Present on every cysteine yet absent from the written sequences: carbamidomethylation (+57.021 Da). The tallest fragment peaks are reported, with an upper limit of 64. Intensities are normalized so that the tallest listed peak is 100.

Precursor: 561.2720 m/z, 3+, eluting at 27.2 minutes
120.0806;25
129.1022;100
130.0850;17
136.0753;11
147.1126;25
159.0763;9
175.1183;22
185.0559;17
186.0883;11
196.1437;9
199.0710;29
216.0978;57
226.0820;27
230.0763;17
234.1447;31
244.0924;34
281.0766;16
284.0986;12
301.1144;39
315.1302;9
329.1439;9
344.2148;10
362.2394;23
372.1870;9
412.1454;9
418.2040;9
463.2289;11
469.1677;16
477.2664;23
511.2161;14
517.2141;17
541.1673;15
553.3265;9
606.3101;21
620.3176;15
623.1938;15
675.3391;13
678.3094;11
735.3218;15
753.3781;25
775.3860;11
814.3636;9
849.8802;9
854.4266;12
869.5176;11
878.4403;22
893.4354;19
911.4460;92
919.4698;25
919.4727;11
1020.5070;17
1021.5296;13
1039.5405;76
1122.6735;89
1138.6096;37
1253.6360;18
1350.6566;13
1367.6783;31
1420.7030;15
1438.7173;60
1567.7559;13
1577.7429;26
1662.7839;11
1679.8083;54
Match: NEANDVKGTFEDKSK
ID confidence: 99%
Alternative assignments: none
Mods: none | Chemical formula: C70H112N20O28 | Precursor error: -0.8 ppm | Explained intensity: 62% | Bonds covered: 14 of 14 | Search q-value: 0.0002 | Measured neutral mass: 1680.794 Da | Stretches of unproven order: none
Peak annotations: 147.1126 = y1, 234.1447 = y2, 362.2394 = y3, 477.2664 = y4, 606.3101 = y5, 753.3781 = y6, 854.4266 = y7, 911.4460 = y8, 1039.5405 = y9, 1138.6096 = y10, 1253.6360 = y11, 1367.6783 = y12, 1438.7173 = y13, 1567.7559 = y14, 244.0924 = b2, 315.1302 = b3, 129.1022 = y1-H2O, 130.0850 = y1-NH3, 893.4354 = y8-H2O, 1021.5296 = y9-H2O, 1350.6566 = y12-NH3, 675.3391 = y12-H2O²⁺, 1420.7030 = y13-H2O, 226.0820 = b2-H2O, 412.1454 = b4-NH3, 216.0978 = a2, 159.0763 = int. GT, 186.0883 = int. AN, 230.0763 = int. ND, 301.1144 = int. AND, 329.1439 = int. NDV, 120.0806 = imm F

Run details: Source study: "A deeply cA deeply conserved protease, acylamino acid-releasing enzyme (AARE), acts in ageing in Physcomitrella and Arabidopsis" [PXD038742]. Proteolysis was carried out with trypsin. Tandem mass spectra were obtained on Q Exactive.